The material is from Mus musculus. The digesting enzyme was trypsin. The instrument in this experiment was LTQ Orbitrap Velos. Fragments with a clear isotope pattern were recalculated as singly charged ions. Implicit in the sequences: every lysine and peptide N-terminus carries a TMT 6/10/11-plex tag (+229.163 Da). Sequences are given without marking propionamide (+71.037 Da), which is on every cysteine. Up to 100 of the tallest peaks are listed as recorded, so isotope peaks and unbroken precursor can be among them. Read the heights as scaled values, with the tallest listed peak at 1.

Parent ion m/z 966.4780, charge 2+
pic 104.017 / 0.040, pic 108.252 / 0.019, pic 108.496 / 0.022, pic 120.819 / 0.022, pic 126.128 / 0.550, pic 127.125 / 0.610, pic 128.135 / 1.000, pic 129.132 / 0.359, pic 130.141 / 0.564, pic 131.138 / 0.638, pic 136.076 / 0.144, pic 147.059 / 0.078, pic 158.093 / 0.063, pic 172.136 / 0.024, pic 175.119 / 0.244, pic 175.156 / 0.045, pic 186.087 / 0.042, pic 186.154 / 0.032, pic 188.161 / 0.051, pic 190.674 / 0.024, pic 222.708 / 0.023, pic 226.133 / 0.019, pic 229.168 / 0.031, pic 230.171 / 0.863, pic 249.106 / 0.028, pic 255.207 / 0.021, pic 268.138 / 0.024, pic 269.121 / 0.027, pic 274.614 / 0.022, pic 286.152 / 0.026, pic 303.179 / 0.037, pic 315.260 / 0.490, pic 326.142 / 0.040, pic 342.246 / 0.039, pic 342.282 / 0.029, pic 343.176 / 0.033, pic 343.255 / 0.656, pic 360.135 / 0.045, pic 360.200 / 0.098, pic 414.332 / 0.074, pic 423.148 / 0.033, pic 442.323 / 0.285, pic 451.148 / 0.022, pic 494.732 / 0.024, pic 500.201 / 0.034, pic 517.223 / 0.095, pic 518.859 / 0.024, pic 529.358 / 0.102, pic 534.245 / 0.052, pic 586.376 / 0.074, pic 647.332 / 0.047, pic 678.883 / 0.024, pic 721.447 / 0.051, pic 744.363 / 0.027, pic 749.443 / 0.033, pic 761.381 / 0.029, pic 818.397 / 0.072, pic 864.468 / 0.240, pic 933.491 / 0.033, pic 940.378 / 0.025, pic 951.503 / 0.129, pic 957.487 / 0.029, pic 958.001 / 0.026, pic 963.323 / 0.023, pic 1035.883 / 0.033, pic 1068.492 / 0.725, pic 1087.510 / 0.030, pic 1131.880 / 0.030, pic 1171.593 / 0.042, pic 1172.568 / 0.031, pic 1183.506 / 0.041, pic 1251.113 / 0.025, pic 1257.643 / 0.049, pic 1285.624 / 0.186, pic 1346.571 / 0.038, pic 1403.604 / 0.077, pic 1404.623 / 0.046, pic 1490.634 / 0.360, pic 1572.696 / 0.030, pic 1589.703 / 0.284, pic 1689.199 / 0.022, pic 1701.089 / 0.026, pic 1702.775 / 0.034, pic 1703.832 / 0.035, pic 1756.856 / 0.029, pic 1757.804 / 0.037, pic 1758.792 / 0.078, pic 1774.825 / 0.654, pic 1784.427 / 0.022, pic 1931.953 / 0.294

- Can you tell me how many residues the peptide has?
  Residues: 15.

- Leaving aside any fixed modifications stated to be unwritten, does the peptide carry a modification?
  Nope.

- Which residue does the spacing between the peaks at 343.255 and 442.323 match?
  gap=99.068; residue=valine (V); residue mass=99.068

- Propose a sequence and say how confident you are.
  LVSGYDSYGNICGQR 0.99

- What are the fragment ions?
  - 126.128: reporter ion
- 127.125: reporter ion
- 128.135: reporter ion
- 129.132: reporter ion
- 130.141: reporter ion
- 131.138: reporter ion
- 136.076: immonium Y
- 158.093: y1-NH3
- 175.119: y1
- 186.087: internal GQ
- 230.171: tag ion
- 286.152: y2-NH3
- 303.179: y2
- 315.260: a1
- 343.176: y3-NH3
- 343.255: b1
- 360.135: internal CGQ
- 360.200: y3
- 414.332: a2
- 442.323: b2
- 517.223: y4-NH3
- 529.358: b3
- 534.245: y4
- 586.376: b4
- 647.332: y5
- 721.447: a5
- 749.443: b5
- 761.381: y6
- 818.397: y7
- 864.468: b6
- 933.491: b7-H2O
- 951.503: b7
- 957.487: parent-H2O(2+)
- 1068.492: y9
- 1171.593: b9
- 1183.506: y10
- 1257.643: a10
- 1285.624: b10
- 1346.571: y11
- 1403.604: y12
- 1490.634: y13
- 1572.696: y14-NH3
- 1589.703: y14
- 1931.953: parent

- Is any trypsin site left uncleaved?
  None were missed.

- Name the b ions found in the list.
  b1, b2, b3, b4, b5, b6, b7, b9 and b10.

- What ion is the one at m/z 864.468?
  The ion b6 accounts for m/z 864.468: the first 6 residues (LVSGYD), charge 1+.

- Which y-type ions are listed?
  y1, y2, y3, y4, y5, y6, y7, y9, y10, y11, y12, y13 and y14.